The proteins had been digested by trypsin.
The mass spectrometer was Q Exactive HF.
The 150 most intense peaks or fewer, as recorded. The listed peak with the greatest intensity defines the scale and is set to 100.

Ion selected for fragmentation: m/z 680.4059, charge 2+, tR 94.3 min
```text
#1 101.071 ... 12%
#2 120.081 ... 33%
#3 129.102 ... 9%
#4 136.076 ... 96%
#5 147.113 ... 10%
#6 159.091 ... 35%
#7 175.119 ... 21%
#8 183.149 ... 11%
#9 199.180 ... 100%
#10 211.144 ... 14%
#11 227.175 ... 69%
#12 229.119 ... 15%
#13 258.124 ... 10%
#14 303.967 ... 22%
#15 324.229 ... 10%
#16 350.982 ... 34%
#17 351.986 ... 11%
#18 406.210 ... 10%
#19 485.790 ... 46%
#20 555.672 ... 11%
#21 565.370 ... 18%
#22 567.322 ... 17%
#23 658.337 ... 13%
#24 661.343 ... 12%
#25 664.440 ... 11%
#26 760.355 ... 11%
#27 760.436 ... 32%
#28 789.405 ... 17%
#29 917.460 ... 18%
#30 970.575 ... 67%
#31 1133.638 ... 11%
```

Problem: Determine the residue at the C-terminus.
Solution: Residue: lysine (K).

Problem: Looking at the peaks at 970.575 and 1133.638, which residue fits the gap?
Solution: Observed 163.063, residue mass 163.063, matched to tyrosine (Y).

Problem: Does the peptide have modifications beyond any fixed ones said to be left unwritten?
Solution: Yes. Reportable: carbamidomethylation on C10.

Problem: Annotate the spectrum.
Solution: imm Q = 101.071, y(1)-18 = 129.102, imm Y = 136.076, y(1) = 147.113, int. PL-28 = 183.149, a(2) = 199.180, int. PL = 211.144, b(2) = 227.175, int. PLL = 324.229, y(3) = 406.210, y(8)^2 = 485.790, int. PLLQI = 565.370, y(9)^2 = 567.322, int. PLLQIV = 664.440, y(6) = 760.436, y(8) = 970.575, y(9) = 1133.638

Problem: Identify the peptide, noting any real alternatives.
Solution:
  LLYPLLQIVC[Carbamidomethyl]K | 0.99

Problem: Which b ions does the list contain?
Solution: b2.